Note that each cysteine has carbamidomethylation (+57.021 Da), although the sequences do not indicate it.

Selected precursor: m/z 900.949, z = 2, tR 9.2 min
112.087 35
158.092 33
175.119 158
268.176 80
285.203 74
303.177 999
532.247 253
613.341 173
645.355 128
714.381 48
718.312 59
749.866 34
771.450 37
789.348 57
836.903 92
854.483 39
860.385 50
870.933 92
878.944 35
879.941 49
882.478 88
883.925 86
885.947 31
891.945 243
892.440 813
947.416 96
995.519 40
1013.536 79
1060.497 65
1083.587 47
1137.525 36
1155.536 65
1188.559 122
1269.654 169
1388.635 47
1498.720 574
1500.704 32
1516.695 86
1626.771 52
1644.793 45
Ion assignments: 112.09 is imm(R-NH3), 158.09 is y_1-NH3, 175.12 is y_1, 268.18 is b_2-NH3, 285.20 is b_2, 303.18 is y_3, 532.25 is y_6, 613.34 is b_5, 718.31 is y_8, 749.87 is b_15^2, 789.35 is y_9, 836.90 is y_17^2, 854.48 is b_7, 860.39 is y_10, 891.95 is parent-H2O^2, 892.44 is parent-NH3^2, 947.42 is y_11, 995.52 is b_9-NH3, 1060.50 is y_12, 1083.59 is b_10, 1188.56 is y_13, 1269.65 is b_12, 1388.64 is y_15, 1498.72 is b_15, 1516.70 is y_16, 1626.77 is b_17
Leading candidate: KRQAEQLSAAGEGGDAGR (prob. 99%)
PTMs: none | Elemental formula: C71H121N27O28 | Calculated monoisotopic mass: 1799.8874 Da | Source protein: RNA-binding protein PNO1 (PNO1, Q9NRX1) | Species: Homo sapiens | Measured neutral mass: 1799.883 Da

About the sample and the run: Source organism: Homo sapiens. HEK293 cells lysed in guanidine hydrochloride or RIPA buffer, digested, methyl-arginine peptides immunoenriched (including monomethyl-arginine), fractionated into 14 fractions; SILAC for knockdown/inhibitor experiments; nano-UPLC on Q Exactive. Sample conditions: strain: HEK293; material: cells; extract: total proteome; method: SILAC labelling; fraction: 08. Enzyme used for proteolysis: trypsin. The peptide ions were fragmented by HCD.